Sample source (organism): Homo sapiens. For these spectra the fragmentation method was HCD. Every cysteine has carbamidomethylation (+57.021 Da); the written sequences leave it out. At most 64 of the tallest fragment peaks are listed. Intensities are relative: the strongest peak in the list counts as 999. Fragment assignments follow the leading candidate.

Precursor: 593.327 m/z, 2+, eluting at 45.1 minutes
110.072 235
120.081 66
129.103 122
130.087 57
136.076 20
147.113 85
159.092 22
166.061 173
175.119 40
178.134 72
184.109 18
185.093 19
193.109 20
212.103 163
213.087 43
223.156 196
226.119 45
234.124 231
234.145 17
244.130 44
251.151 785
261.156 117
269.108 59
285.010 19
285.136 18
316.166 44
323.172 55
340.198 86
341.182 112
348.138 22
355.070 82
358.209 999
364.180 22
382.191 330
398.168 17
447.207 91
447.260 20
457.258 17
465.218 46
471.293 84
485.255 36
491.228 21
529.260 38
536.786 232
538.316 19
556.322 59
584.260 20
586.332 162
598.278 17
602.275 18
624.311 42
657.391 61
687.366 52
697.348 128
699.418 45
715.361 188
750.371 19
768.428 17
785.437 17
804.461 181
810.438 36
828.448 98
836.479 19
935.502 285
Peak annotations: 110.07 -> H immonium | 120.08 -> F immonium | 129.10 -> y1-H2O | 130.09 -> y1-NH3 | 147.11 -> y1 | 184.11 -> int PN-CO | 212.10 -> int PN | 223.16 -> a2 | 244.13 -> y2-NH3 | 251.15 -> b2 | 261.16 -> y2 | 269.11 -> int HM | 340.20 -> y3-H2O | 341.18 -> y3-NH3 | 358.21 -> y3 | 364.18 -> b3-H2O | 382.19 -> b3 | 447.26 -> int FSVI | 465.22 -> int MFSV | 471.29 -> y4 | 529.26 -> b4 | 536.79 -> y9²⁺ | 598.28 -> b5-H2O | 657.39 -> y6 | 687.37 -> a6 | 697.35 -> b6-H2O | 715.36 -> b6 | 804.46 -> y7 | 810.44 -> b7-H2O | 828.45 -> b7 | 935.50 -> y8
Ranking:
1. LHMFSVIPNK, very strong
Chemical formula: C55H88N14O13S
Protein's organism: Homo sapiens
Precursor neutral mass: 1184.639 Da